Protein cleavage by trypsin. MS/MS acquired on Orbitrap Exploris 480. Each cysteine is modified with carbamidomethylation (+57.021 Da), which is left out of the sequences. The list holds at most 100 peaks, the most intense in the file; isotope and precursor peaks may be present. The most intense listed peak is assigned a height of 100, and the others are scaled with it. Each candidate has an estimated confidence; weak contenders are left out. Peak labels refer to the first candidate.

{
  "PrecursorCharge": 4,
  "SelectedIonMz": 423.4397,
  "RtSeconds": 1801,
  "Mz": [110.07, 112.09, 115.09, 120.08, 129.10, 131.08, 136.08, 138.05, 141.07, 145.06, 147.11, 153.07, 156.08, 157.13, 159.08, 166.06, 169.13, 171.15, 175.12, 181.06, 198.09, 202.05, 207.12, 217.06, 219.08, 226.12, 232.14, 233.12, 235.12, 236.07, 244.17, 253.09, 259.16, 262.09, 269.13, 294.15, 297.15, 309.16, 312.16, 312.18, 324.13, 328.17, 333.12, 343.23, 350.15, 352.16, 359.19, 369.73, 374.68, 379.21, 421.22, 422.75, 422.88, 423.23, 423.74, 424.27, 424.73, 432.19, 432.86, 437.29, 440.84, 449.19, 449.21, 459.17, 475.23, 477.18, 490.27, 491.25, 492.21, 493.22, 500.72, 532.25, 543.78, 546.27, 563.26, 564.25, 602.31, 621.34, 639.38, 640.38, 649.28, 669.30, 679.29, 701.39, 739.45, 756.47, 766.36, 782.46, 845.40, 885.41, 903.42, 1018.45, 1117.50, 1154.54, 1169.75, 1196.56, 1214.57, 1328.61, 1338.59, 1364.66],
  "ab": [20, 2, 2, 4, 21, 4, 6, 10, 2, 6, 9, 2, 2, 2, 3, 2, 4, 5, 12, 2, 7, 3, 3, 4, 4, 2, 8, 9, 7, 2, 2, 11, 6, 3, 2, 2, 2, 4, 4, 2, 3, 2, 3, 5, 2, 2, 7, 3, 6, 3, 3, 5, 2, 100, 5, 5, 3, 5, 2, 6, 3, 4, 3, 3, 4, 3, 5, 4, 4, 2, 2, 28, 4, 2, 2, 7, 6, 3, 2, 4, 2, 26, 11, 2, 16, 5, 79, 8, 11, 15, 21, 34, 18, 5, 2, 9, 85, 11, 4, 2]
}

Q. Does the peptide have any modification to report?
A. Yes, it carries oxidation on M4.

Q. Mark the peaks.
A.
175.12 → y1 +R
232.14 → y2 +G
475.23 → y5 +GGE
532.25 → y6 +G
669.30 → y7 +H
766.36 → y8 +P
903.42 → y9 +H
1018.45 → y10 +D
1117.50 → y11 +V
1214.57 → y12 +P
1328.61 → y13 +N
145.06 → b2 +GS
477.18 → b5 +AM[+15.9949]N
374.68 → y8-H2O++
885.41 → y9-H2O
500.72 → y10-H2O++
1196.56 → y12-H2O
198.09 → b3-H2O
459.17 → b5-H2O
564.25 → prec+++
131.08 → internal SA-CO
141.07 → internal SA-H2O
159.08 → internal SA
207.12 → internal HP-CO
219.08 → internal AM[+15.9949]
235.12 → internal HP
253.09 → internal DH
262.09 → internal M[+15.9949]N
312.16 → internal PVD
333.12 → internal AM[+15.9949]N
350.15 → internal DHP
352.16 → internal VDH
449.21 → internal PVDH
546.27 → internal PVDHP
110.07 → imm(H)
112.09 → imm(R-NH3)

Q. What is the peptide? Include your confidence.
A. GSAM[+15.9949]NPVDHPHGGGEGR
Confidence: 99%

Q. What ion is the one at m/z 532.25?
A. That's y6 at m/z 532.25, in other words the last 6 residues (GGGEGR), charge 1+.